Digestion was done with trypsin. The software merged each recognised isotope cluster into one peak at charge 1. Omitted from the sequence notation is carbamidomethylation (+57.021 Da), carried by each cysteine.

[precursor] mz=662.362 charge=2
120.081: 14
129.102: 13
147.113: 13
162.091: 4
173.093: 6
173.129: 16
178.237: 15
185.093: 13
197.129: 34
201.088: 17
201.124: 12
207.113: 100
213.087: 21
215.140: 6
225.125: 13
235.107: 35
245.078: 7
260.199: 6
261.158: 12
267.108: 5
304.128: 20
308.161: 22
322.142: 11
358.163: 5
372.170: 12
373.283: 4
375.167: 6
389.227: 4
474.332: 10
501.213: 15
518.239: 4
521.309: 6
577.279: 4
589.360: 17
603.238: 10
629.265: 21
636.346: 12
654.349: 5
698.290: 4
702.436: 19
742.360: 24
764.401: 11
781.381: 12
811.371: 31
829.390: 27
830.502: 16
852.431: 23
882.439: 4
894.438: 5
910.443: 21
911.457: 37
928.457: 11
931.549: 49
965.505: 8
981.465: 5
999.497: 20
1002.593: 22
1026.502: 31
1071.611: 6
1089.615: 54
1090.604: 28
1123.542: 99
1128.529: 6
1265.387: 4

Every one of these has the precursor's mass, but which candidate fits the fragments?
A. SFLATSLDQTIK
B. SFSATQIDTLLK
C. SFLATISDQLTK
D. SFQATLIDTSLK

Candidate B.

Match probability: 0.99
Ions assigned:
  147.113 y1
  260.199 y2
  373.283 y3
  474.332 y4
  589.360 y5
  702.436 y6
  830.502 y7
  931.549 y8
  1002.593 y9
  1089.615 y10
  235.107 b2
  322.142 b3
  129.102 y1-H2O
  1071.611 y10-H2O
  304.128 b3-H2O
  375.167 b4-H2O
  207.113 a2
  120.081 immonium F